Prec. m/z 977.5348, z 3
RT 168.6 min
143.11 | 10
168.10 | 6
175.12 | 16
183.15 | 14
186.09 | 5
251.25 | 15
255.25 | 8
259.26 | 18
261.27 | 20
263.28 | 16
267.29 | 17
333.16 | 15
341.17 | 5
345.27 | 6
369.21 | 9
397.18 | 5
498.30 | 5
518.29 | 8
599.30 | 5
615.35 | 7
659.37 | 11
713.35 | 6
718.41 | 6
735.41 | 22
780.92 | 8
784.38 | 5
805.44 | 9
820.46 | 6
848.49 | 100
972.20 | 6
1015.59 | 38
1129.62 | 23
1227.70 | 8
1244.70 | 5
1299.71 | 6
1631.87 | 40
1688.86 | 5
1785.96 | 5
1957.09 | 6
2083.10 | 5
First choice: [TMTpro]-AMEVIPSTLAENAGLNPISTVTELR
Confidence in the match: 90%
Modifications: a TMTpro tag on the N-terminus | Formula: C121[13C]7H217N31[15N]2O42S | Calculated mass: 2929.5755 Da | Mass error: +2.4 ppm | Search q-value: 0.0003 | Precursor neutral mass: 2929.583 Da | Termini: one end was not made by the enzyme | Order taken from the database: A1-V4, P6-A13, P17-I18, T20-V21, T22-L24
Ions assigned: 175.12 y1, 518.29 y4, 718.41 y6, 805.44 y7, 1015.59 y9, 1129.62 y10, 1299.71 y12, 2083.10 y20, 735.41 b4, 848.49 b5, 1631.87 b13, 1688.86 b14, 186.09 internal-NA, 599.30 internal-PSTLAE

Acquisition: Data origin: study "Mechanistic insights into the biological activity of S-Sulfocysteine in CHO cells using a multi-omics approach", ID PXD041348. The analysed material came from Cricetulus griseus. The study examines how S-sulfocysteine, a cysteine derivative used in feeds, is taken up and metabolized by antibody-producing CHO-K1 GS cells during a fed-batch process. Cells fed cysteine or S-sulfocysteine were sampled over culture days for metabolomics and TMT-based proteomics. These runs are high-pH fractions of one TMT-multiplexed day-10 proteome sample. The sample: run type: fraction series; strain: CHO-K1 GS; material: cells; extract: tryptic peptides, high pH reversed-phase fraction; fraction: fraction 3. The peptides result from digestion with trypsin. Acquisition instrument: timsTOF Pro.